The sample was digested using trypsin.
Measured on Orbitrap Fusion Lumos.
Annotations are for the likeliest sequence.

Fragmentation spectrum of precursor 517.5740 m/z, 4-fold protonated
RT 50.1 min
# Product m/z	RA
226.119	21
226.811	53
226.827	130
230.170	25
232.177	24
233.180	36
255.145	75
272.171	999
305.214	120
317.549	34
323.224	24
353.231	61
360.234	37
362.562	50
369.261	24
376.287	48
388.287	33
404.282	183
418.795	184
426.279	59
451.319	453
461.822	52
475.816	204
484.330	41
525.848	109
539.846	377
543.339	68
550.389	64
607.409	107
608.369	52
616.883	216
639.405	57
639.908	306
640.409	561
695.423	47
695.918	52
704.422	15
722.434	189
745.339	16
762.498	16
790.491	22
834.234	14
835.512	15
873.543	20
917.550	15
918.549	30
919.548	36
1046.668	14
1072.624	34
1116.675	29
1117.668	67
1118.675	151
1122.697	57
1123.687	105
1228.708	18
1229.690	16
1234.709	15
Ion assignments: 451.319 y1; 550.389 y2; 607.409 y3; 722.434 y4; 835.512 y5; 404.282 b1; 418.795 b2^2; 475.816 b3^2; 539.846 b4^2; 616.883 b6^2; 704.422 y4-H2O; 608.369 b6-NH3^2; 376.287 a1; 305.214 tag ion
Best match: (tmtpro)-VK(tmtpro)NQPGIN(deam)GVK(tmtpro)
ID confidence: 99%
Alternative assignments: n/a
PTMs: a TMTpro tag on the N-terminus, a TMTpro tag on K2, deamidation on N8 and a TMTpro tag on K11; Bonds covered: 9 of 10; Neutral mass: 2066.267 Da; Order not shown by the fragments: P5-G6